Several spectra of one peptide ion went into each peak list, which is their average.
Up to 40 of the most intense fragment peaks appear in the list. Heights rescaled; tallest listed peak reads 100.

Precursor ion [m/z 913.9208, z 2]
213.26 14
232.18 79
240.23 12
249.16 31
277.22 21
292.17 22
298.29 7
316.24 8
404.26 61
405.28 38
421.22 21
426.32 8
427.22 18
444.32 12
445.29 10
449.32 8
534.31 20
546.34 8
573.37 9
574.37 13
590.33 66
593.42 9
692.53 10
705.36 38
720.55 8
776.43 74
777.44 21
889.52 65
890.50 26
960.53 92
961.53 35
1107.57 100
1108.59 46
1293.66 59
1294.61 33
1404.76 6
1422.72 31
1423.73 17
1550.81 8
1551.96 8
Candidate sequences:
  IYQEWFALADADGDGR, probability 99%
Molecular formula: C82H115N21O27
Theoretical neutral mass: 1825.8271 Da
Share of listed intensity explained: 82%
Bond coverage: 11 of 15
Order taken from the database: I1-Y2, A11-D12, G13-D14, G15-R16
Peak assignments: y2 +GR = 232.18, y4 +GD = 404.26, y6 +AD = 590.33, y7 +D = 705.36, y8 +A = 776.43, y9 +L = 889.52, y10 +A = 960.53, y11 +F = 1107.57, y12 +W = 1293.66, y13 +E = 1422.72, y14 +Q = 1550.81, b2 +IY = 277.22, b4 +QE = 534.31, b5 +W = 720.55, b12 = 1423.73, y6-NH3 = 573.37, y13-H2O = 1404.76, a2 = 249.16, a5 = 692.53, y8 13C = 777.44, y9 13C = 890.50, y10 13C = 961.53, y11 13C = 1108.59, y12 13C = 1294.61, y14 13C = 1551.96

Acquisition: The sample comes from Zea mays. Fragmentation was done with HCD. Fragment tolerance: 0.5 m/z.